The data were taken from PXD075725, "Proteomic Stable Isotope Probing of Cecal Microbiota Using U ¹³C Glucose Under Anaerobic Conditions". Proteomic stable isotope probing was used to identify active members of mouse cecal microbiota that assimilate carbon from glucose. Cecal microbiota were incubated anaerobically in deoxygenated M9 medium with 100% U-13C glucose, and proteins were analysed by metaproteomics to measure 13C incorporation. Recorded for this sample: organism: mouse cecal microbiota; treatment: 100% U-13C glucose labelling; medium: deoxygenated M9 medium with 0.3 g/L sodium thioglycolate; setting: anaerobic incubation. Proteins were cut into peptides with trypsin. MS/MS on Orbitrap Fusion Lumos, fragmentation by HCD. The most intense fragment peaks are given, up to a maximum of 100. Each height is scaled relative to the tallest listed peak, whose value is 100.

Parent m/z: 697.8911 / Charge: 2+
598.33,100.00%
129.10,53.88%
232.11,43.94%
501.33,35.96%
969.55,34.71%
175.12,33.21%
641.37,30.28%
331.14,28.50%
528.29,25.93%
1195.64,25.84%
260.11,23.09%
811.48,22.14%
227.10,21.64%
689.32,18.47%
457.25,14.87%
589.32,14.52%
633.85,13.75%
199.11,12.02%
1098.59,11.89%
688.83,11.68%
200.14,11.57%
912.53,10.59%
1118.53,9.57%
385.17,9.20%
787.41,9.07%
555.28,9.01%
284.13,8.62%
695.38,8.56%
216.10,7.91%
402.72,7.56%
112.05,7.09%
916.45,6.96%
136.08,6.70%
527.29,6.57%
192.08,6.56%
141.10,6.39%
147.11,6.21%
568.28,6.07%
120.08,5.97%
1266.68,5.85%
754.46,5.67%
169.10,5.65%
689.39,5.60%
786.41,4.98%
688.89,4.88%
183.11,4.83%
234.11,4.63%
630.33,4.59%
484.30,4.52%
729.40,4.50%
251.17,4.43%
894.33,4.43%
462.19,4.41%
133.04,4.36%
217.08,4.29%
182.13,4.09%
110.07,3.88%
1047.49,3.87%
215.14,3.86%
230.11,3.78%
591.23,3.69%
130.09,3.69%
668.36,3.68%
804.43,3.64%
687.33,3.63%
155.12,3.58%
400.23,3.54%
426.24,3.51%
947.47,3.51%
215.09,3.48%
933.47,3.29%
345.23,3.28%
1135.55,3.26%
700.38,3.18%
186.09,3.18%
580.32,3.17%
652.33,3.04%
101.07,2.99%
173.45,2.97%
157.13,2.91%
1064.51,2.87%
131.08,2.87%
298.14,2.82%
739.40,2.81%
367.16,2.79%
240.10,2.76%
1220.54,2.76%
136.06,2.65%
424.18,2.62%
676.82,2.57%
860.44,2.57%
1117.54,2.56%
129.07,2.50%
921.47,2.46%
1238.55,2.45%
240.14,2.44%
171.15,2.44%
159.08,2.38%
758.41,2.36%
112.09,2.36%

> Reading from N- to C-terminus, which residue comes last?
R, arginine.

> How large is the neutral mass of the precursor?
Take the m/z, subtract 1.00728, multiply what remains by 2, and you get 1393.768 Da.

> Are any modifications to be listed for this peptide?
No reportable modification.

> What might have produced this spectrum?
KAPEGTGIIAGGPAR
Certainty: 0.99
Next best: -

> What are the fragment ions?
175.12 y(1) | 400.23 y(4) | 457.25 y(5) | 528.29 y(6) | 641.37 y(7) | 754.46 y(8) | 811.48 y(9) | 912.53 y(10) | 969.55 y(11) | 1098.59 y(12) | 1195.64 y(13) | 598.33 y(13) 2+ | 1266.68 y(14) | 633.85 y(14) 2+ | 200.14 b(2) | 426.24 b(4) | 589.32 y(13)-H2O 2+ | 182.13 b(2)-H2O | 183.11 b(2)-NH3 | 688.89 precursor-H2O 2+ | 689.39 precursor-NH3 2+ | 101.07 internal-AG-CO | 129.07 internal-AG | 131.08 internal-GT-CO | 141.10 internal-AP-CO | 159.08 internal-GT | 169.10 internal-AP | 186.09 internal-AGG | 199.11 internal-PE-CO | 216.10 internal-GTG | 227.10 internal-PE | 284.13 internal-PEG | 298.14 internal-APE | 385.17 internal-PEGT | 555.28 internal-PEGTGI | 112.09 immonium R-NH3
Probable second peptide in the scan: C[Carbamidomethyl]VAMESTDGLRR [z=2] - 260.11 b(2) | 331.14 b(3) | 462.19 b(4) | 501.33 y(4) | 591.23 b(5) | 804.43 y(7) | 894.33 b(8) | 933.47 y(8) | 1064.51 y(9) | 1135.55 y(10) | 1220.54 b(11)